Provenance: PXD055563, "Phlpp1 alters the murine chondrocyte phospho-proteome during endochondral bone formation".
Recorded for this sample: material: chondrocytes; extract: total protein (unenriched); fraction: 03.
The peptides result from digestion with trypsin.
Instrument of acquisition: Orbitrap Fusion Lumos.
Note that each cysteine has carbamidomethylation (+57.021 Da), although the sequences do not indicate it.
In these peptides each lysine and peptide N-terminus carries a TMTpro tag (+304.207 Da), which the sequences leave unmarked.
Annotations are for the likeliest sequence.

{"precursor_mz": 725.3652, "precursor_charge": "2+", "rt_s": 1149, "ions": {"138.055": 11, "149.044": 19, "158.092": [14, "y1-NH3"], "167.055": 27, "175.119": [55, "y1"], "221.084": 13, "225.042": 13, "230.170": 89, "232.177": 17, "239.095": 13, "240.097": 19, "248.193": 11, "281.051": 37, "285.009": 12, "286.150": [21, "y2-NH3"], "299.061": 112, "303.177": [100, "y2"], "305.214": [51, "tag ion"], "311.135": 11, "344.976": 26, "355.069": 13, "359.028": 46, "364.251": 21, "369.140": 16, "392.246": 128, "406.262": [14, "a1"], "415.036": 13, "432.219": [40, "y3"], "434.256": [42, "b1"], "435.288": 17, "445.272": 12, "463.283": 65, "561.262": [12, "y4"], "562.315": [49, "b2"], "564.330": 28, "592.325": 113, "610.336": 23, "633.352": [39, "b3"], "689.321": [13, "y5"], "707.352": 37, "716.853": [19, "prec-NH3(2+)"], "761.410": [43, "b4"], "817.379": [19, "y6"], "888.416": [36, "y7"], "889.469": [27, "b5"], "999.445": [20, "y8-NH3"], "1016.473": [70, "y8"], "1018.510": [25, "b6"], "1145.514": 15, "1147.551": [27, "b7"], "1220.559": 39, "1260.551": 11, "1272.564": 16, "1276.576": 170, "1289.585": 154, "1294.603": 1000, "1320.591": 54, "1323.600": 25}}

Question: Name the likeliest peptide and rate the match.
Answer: EQAQQEEQR
Confidence in the match: 0.99

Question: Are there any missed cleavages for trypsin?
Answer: Zero.

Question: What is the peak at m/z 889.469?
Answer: The peak at m/z 889.469 is assigned to b5, which represents the first 5 residues (EQAQQ), charge 1+.

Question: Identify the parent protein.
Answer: Transcription factor EB (Tfeb, Q9R210), residues 14 to 22.

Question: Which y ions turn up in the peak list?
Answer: y1, y2, y3, y4, y5, y6, y7 and y8.